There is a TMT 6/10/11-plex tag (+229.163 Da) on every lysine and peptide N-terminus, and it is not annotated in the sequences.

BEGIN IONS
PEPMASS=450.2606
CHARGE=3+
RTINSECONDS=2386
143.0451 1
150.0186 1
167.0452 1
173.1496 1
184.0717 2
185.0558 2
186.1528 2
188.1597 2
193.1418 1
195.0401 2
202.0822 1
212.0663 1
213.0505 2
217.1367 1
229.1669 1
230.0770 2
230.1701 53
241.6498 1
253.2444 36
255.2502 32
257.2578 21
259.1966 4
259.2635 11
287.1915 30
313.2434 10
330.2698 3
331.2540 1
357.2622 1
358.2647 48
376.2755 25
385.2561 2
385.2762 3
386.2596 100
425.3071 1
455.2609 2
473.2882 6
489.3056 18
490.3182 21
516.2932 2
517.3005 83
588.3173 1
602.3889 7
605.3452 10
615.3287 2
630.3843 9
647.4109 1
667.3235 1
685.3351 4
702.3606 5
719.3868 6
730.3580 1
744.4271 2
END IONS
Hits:
1. GVMLNDNK, probability 0.50
2. GVMINDNK, probability 0.50
Measured neutral mass: 1347.760 Da
Marked peaks for the first candidate: y1 at 376.2755, y2 at 490.3182, y3 at 605.3452, y4 at 719.3868, b1 at 287.1915, b2 at 386.2596, b3 at 517.3005, b4 at 630.3843, b5 at 744.4271, y2-NH3 at 473.2882, y3-NH3 at 588.3173, y4-NH3 at 702.3606, a1 at 259.1966, a2 at 358.2647, a3 at 489.3056, a4 at 602.3889, int(ND-CO) at 202.0822, int(ND) at 230.0770, tag ion at 230.1701

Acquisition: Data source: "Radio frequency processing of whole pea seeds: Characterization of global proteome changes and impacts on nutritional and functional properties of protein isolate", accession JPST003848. Biological source: Lathyrus oleraceus subsp. oleraceus. Sample conditions: material: seed protein isolate. Digestion: trypsin. The experiment used Q Exactive as its mass spectrometer.